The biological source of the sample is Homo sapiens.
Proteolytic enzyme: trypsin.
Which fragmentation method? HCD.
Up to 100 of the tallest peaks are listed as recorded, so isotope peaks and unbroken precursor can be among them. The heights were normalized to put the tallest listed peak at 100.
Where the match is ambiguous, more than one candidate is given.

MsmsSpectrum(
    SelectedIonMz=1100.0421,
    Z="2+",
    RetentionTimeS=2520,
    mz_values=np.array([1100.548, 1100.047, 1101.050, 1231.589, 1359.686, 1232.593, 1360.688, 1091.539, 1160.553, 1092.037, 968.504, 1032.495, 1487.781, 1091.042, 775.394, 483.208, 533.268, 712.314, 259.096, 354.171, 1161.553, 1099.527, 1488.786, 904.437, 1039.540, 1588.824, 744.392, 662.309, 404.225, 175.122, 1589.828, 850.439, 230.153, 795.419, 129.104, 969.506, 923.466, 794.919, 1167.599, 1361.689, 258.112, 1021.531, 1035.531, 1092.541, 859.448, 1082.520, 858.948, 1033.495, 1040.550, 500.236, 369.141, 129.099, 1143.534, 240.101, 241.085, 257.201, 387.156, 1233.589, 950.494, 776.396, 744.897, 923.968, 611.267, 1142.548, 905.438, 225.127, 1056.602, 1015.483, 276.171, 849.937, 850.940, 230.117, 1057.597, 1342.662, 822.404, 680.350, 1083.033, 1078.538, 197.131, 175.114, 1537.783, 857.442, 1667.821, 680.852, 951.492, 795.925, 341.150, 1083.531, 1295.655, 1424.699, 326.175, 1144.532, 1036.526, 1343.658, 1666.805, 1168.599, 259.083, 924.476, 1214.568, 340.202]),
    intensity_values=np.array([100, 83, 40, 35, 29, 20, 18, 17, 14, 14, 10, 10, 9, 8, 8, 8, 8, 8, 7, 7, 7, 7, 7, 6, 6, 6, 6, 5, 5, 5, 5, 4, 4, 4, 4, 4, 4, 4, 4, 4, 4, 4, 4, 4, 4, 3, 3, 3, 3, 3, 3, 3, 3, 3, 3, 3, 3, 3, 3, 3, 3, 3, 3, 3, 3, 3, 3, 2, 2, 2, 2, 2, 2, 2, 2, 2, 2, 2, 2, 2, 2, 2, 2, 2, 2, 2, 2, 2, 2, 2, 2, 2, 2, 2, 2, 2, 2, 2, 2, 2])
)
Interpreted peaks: 404.225 = y3, 483.208 = b4, 500.236 = internal IEEQ, 533.268 = y4, 611.267 = b5, 662.309 = y5, 680.350 = y11²⁺, 680.852 = y11²⁺ M+1, 712.314 = b6, 744.392 = y12²⁺, 744.897 = y12²⁺ M+1, 775.394 = y6, 776.396 = y6 M+1, 794.919 = y13²⁺, 795.419 = y13²⁺ M+1, 795.925 = y13²⁺ M+2, 822.404 = b7-H2O, 849.937 = y14-H2O²⁺, 850.439 = y14-NH3²⁺, 850.940 = y14-NH3²⁺ M+1, 858.948 = y14²⁺, 859.448 = y14²⁺ M+1, 904.437 = y7, 905.438 = y7 M+1, 923.466 = y15²⁺, 923.968 = y15²⁺ M+1, 924.476 = y15²⁺ M+2, 950.494 = b8-H2O, 951.492 = b8-H2O M+1, 968.504 = b8, 969.506 = b8 M+1, 1021.531 = b9-H2O, 1032.495 = y8, 1033.495 = y8 M+1, 1035.531 = y17-H2O²⁺, 1039.540 = b9, 1040.550 = b9 M+1, 1091.042 = precursor-H2O²⁺, 1091.539 = precursor-NH3²⁺, 1092.037 = precursor-NH3²⁺ M+1, 1092.541 = precursor-NH3²⁺ M+2, 1100.047 = precursor²⁺, 1100.548 = precursor²⁺ M+1, 1101.050 = precursor²⁺ M+2, 1142.548 = y9-H2O, 1143.534 = y9-NH3, 1144.532 = y9-NH3 M+1, 1160.553 = y9, 1161.553 = y9 M+1, 1167.599 = b10, 1168.599 = b10 M+1, 1214.568 = y10-NH3, 1231.589 = y10, 1232.593 = y10 M+1, 1233.589 = y10 M+2, 1295.655 = b11, 1342.662 = y11-NH3, 1343.658 = y11-NH3 M+1, 1359.686 = y11, 1360.688 = y11 M+1, 1361.689 = y11 M+2, 1424.699 = b12, 1487.781 = y12, 1488.786 = y12 M+1, 1537.783 = b13, 1588.824 = y13, 1589.828 = y13 M+1
Interpretation: (pyro)-QIEEQTKKAQQELEEQTR
Confidence in the match: almost certain
Could also be: none close
Chemical formula: C91H151N27O36
Intensity explained: 86%